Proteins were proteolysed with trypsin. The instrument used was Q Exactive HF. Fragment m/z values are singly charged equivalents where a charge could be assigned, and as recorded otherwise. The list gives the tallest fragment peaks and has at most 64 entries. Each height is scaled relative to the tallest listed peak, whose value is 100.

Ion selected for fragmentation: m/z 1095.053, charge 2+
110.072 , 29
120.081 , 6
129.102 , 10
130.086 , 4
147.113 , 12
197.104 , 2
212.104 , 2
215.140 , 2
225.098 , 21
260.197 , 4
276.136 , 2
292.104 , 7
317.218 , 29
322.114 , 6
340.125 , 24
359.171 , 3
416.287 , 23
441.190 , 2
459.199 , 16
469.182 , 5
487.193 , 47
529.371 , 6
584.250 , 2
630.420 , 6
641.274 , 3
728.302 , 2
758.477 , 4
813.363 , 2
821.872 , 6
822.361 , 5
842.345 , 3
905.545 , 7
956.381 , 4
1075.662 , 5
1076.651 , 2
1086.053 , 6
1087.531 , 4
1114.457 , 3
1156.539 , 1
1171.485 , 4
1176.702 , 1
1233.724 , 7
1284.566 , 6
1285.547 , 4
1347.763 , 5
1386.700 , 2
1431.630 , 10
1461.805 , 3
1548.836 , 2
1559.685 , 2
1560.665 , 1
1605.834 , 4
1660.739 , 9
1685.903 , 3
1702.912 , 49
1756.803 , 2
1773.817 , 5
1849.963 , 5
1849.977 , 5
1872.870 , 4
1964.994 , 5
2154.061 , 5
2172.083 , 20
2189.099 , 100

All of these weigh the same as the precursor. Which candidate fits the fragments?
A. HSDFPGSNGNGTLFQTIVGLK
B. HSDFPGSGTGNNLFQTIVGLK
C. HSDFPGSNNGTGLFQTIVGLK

It's C: HSDFPGSNNGTGLFQTIVGLK.

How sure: confident
Identified fragments: 110.072 [immonium H] | 120.081 [immonium F] | 129.102 [y1-H2O] | 130.086 [y1-NH3] | 147.113 [y1] | 197.104 [a2] | 215.140 [internal-TI] | 225.098 [b2] | 260.197 [y2] | 276.136 [internal-FQ] | 317.218 [y3] | 322.114 [b3-H2O] | 340.125 [b3] | 416.287 [y4] | 459.199 [a4] | 469.182 [b4-H2O] | 487.193 [b4] | 529.371 [y5] | 584.250 [b5] | 630.420 [y6] | 641.274 [b6] | 728.302 [b7] | 758.477 [y7] | 821.872 [b16-H2O 2+] | 822.361 [b16-NH3 2+] | 842.345 [b8] | 905.545 [y8] | 956.381 [b9] | 1075.662 [y10] | 1086.053 [p-H2O 2+] | 1114.457 [b11] | 1171.485 [b12] | 1176.702 [y11] | 1233.724 [y12] | 1284.566 [b13] | 1347.763 [y13] | 1431.630 [b14] | 1461.805 [y14] | 1548.836 [y15] | 1559.685 [b15] | 1660.739 [b16] | 1685.903 [y17-NH3] | 1702.912 [y17] | 1756.803 [b17-NH3] | 1773.817 [b17] | 1849.977 [y18] | 1872.870 [b18] | 1964.994 [y19] | 2189.099 [p]